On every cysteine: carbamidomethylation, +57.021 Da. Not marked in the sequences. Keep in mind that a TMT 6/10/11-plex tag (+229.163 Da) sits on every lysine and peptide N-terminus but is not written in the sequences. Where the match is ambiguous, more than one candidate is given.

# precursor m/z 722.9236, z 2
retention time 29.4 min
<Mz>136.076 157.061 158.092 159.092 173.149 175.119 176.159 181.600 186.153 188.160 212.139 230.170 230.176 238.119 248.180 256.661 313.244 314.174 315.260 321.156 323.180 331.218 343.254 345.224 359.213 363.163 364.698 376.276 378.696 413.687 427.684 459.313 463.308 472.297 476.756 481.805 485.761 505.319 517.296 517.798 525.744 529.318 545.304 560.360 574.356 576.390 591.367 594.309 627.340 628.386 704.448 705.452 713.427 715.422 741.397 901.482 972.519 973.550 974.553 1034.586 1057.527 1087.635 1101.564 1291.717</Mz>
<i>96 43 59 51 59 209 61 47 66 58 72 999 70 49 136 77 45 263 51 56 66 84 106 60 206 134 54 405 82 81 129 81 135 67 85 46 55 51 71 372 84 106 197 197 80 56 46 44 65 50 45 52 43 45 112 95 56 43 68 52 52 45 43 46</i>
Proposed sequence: ELGPDLQSK (99%)
Modifications: only the fixed ones; Molecular formula: C58[13C]8H111N13[15N]2O20; Precursor error: -0.9 ppm; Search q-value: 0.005; Protein's organism: Rattus norvegicus
Interpreted peaks: cleaved tag at 230.170, a1 at 331.218, b1 at 359.213, y1 at 376.276, y2 at 463.308, b2 at 472.297, b3 at 529.318, y3 at 591.367, y4 at 704.448, b5 at 741.397, y7 at 973.550

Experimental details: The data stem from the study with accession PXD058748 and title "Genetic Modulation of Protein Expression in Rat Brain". Sample source (organism): Rattus norvegicus. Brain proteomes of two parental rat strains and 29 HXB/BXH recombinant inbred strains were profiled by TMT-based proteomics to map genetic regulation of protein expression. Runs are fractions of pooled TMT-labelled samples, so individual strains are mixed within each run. Recorded for this sample: material: whole brain. Enzyme: trypsin. Mass spectrometer Orbitrap Fusion, fragmentation HCD.